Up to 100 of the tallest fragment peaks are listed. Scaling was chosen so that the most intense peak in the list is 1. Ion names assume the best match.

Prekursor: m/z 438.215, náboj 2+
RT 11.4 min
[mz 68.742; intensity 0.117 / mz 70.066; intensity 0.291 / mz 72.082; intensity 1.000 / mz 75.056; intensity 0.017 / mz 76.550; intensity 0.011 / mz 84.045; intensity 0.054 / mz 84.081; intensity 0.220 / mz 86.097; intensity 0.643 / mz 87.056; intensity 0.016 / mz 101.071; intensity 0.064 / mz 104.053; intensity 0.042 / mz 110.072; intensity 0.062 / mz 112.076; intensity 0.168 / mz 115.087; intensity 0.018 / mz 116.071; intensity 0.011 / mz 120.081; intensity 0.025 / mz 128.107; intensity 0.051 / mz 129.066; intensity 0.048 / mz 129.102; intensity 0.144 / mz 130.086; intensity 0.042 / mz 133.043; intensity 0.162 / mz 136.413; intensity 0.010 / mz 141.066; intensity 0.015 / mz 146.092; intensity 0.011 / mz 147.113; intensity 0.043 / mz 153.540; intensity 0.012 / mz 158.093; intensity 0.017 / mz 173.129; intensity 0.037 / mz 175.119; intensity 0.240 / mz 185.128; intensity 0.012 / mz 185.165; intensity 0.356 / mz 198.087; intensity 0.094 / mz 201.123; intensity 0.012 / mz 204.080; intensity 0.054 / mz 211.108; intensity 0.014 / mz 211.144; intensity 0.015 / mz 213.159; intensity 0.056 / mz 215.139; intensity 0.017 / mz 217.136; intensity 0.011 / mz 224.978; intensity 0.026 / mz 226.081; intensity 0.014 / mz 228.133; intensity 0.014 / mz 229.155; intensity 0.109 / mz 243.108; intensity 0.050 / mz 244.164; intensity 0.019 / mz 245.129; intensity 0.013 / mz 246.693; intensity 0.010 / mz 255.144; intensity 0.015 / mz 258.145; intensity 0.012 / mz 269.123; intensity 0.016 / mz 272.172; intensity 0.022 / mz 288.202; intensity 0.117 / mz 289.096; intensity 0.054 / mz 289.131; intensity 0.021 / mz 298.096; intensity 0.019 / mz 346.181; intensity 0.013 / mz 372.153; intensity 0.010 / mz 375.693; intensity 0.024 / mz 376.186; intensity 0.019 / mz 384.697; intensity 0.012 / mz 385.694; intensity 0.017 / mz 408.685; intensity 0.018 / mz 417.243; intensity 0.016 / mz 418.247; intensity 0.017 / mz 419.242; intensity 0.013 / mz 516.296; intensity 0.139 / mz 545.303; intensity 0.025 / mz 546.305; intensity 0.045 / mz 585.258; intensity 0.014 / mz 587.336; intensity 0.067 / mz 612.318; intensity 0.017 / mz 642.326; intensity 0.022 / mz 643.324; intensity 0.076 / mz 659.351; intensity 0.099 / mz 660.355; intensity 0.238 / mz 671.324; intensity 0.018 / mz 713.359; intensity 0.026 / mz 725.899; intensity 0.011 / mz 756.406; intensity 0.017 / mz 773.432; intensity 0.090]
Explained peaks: 175.119 y1, 419.242 y3, 516.296 y4, 587.336 y5, 129.066 b2, 289.096 b3, 158.093 y1-17, 289.131 y2-17, 101.071 a2, 70.066 P immonium, 86.097 L/I immonium, 104.053 M immonium, 133.043 C(cam) immonium
Likeliest peptide: AGC(+57.02)APLMR
Match confidence: 0.65

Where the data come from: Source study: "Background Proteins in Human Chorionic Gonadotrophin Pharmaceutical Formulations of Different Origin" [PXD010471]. The sample was taken from Homo sapiens. Formulations dissolved in 50 mM TEAB, reduced with DTT, alkylated with iodoacetamide, trypsin-digested overnight; LC-MS/MS on a Q Exactive. Peptides were produced with trypsin as the protease. These are HCD spectra acquired on Q Exactive.